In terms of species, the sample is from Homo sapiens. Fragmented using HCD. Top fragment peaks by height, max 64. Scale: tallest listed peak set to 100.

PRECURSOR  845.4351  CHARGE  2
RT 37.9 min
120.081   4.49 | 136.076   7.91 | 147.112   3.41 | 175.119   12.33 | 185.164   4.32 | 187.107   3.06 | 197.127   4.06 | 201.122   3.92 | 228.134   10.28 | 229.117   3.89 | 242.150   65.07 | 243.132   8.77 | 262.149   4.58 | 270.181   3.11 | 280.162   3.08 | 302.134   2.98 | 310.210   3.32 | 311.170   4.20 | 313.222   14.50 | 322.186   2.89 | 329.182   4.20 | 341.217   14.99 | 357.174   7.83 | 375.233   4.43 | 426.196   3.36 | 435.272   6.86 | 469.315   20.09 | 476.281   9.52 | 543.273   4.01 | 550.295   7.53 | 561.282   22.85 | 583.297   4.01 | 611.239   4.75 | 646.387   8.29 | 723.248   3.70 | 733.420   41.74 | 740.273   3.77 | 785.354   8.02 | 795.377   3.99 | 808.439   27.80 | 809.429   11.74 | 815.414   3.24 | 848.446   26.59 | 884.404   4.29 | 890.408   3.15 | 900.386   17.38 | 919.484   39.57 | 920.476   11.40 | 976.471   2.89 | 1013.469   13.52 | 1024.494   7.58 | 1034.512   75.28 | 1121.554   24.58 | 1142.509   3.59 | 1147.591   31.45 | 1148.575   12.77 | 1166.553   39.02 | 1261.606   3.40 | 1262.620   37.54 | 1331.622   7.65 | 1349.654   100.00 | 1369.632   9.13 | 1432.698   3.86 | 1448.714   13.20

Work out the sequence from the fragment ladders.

Precursor (2+) at m/z 845.4351: neutral mass 1688.856 Da.

From a start of water plus a proton (19.018), the y ions read from the C-terminal end:
y1 175.119: +156.101 = R
y2 262.149: +87.030 = S
y3 375.233: +113.084 = L/I
y4 476.281: +101.048 = T
y6 646.387: +170.106 = a gap consistent with A + V, or G + L/I
y7 733.420: +87.033 = S
y8 848.446: +115.026 = D
y9 919.484: +71.038 = A
y10 1034.512: +115.028 = D
y11 1147.591: +113.079 = L/I
y12 1262.620: +115.029 = D
y13 1349.654: +87.034 = S
y14 1448.714: +99.060 = V
From the final y ion to the full peptide (MH+): 241.15 = a gap consistent with L/I + Q

For the b series, read from the N-terminus and start from a proton (1.007):
b(n) 242.150: +241.143 = a gap consistent with L/I + Q
b(n) 341.217: +99.067 = V
b(n) 543.273: +202.056 = a gap consistent with D + S

That gives (241.143 Da)VSDLDADS(170.106 Da)TLSR; these steps do not settle the rest. Each L may be isoleucine.

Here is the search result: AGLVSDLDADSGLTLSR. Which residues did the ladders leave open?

Gap 241.143 -> AGL (241.143)
Gap 170.106 -> GL (170.106)
Total: 1688.858 Da calculated, 1688.856 Da from the precursor.

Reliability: 0.99
Ion assignments:
- y1, 175.119
- int(VS), 187.107
- int(LS), 201.122
- int(DL), 229.117
- b3, 242.150
- y2, 262.149
- int(GLV), 270.181
- int(VSD), 302.134
- a4, 313.222
- b4, 341.217
- y3, 375.233
- y4, 476.281
- b6, 543.273
- y6, 646.387
- y7, 733.420
- y8, 848.446
- y9, 919.484
- y10, 1034.512
- y11, 1147.591
- y12, 1262.620
- y13, 1349.654
- y14, 1448.714